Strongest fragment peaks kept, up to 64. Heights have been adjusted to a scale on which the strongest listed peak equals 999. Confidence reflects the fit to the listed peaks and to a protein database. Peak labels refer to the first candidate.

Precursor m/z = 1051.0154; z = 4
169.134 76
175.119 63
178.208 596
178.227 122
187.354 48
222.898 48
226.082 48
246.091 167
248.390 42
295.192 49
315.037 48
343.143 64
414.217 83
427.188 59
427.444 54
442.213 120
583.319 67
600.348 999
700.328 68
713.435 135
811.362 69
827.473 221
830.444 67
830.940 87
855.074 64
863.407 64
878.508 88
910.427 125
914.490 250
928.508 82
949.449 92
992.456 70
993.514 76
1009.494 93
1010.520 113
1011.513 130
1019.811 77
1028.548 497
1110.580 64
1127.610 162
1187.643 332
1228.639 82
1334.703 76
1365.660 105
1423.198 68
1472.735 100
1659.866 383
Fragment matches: {"y1 +R": 175.12, "y5": 600.35, "y6 +I": 713.44, "y7 +N": 827.47, "y9 +NS": 1028.55, "y10 +V": 1127.61, "y13 +DET": 1472.74, "b7": 811.36, "b8 +V": 910.43, "b9 +V": 1009.49, "y5-NH3": 583.32, "y9-NH3": 1011.51, "y10-NH3": 1110.58}
Putative peptide: (-17.03)-QVKDNENVVNEYSSDLEKHQLYIDETVNSNIPTNLR [highly likely, 90%]
Modified residues: cyclisation to pyroglutamate on the N-terminus; Calculated mass: 4200.0247 Da; Error: +1.8 ppm; Intensity explained: 41%; Cleavages seen: 10 of 35; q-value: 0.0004; Observed mass: 4200.032 Da; Order not fixed by the main ion series: Q1-N7, N10-I23, D24-T26, N28-S29, P32-L35

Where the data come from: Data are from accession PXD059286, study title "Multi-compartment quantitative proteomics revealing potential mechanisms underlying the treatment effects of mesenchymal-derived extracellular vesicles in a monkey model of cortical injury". The sample comes from Macaca mulatta. Conditions of this sample: material: depleted plasma; health: cortical injury of primary motor cortex; time: 14 days after injury (before second infusion). Digested with trypsin. Recorded with HCD fragmentation (instrument: Orbitrap Fusion Lumos).